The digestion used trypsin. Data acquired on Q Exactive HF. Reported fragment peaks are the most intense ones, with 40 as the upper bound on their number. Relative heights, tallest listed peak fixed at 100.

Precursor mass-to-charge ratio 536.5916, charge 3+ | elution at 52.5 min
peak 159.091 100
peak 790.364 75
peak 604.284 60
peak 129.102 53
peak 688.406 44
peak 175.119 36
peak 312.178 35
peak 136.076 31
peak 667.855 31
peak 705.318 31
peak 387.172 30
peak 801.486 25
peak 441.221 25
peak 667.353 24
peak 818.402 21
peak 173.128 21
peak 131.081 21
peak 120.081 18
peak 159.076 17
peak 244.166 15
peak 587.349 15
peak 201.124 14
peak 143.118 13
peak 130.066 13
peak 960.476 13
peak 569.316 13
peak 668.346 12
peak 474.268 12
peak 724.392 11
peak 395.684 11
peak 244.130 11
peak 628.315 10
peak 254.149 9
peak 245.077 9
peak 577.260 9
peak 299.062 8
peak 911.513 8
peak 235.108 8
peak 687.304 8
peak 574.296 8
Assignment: KDFDAAGIWYEHR
Match probability: 0.99
Mods: none; Theoretical neutral mass: 1606.7528 Da; Precursor mass error: +0.1 ppm; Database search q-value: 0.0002
Marked peaks:
120.081: imm F
136.076: imm Y
159.091: imm W
175.119: y1
244.130: b2
312.178: y2
387.172: y5-17^2+
395.684: y5^2+
441.221: y3
577.260: b5
604.284: y4
687.304: b7-18
705.318: b7
790.364: y5
818.402: b8
960.476: y7